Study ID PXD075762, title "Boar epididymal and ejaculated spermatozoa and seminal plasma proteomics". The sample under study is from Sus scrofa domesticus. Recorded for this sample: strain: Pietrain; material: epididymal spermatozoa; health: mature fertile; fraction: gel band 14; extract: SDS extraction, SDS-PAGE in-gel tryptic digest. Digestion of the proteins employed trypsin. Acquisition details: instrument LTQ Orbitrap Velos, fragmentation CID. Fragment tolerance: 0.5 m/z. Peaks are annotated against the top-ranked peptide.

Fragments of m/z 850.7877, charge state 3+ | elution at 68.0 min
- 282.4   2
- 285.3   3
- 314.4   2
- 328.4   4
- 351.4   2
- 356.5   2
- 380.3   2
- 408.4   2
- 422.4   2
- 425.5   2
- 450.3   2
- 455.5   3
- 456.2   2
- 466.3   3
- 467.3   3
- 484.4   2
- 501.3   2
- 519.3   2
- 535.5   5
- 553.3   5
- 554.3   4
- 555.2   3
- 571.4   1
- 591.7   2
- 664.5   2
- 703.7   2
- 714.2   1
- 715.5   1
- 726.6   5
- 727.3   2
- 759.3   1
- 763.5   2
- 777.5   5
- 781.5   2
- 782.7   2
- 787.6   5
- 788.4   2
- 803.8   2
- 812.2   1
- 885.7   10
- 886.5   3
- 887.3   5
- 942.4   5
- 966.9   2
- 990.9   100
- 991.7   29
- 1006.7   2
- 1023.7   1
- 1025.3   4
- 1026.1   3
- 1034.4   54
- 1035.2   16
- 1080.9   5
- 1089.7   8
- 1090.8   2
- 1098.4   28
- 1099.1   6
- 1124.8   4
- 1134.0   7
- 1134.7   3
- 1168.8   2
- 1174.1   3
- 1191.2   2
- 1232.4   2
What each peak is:
- y12²⁺, 664.5
- y14²⁺ +FV, 787.6
- y16²⁺ +PV, 885.7
- y17²⁺ +L, 942.4
- y18²⁺ +P, 990.9
- y19²⁺ +S, 1034.4
- y20²⁺ +Q, 1098.4
- b3 +VAN, 285.3
- b5-H2O, 466.3
- b6-H2O, 553.3
Interpretation: VANAQSPLPVFVYTRPVFSGASSR - probable, 90%
Intensity explained: 53%
Backbone bonds with an ion: 8 of 23
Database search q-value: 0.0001
Taxon: Sus scrofa
Neutral mass: 2549.341 Da
Order not shown by the fragments: V1-N3, P9-V10, F11-V12, Y13-R24